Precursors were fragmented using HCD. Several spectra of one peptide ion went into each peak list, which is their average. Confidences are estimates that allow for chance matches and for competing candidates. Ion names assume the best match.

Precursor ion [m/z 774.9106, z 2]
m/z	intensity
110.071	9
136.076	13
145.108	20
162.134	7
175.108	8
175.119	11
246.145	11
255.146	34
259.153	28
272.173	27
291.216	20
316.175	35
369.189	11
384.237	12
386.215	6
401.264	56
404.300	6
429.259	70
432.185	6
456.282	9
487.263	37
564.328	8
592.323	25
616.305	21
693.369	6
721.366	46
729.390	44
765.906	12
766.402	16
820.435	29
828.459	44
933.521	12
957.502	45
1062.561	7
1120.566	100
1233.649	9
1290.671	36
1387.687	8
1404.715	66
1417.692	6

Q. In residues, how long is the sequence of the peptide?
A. It has 12 residues.

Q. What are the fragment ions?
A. y1 = 175.12, y2 = 272.17, y3 = 386.22, y4 = 487.26, y5 = 616.31, y6 = 729.39, y7 = 828.46, y8 = 957.50, y9 = 1120.57, y10 = 1233.65, y11 = 1290.67, b1 = 259.15, b2 = 316.18, b3 = 429.26, b4 = 592.32, b5 = 721.37, b6 = 820.44, b7 = 933.52, b8 = 1062.56, y2-NH3 = 255.15, y3-NH3 = 369.19, a3 = 401.26, a4 = 564.33, a5 = 693.37, precursor-H2O^2 = 765.91, precursor-NH3^2 = 766.40, Imm-Y = 136.08, tag ion = 145.11

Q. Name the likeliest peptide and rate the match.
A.
  (+144.10)-NGIYEVIETNPR [confident]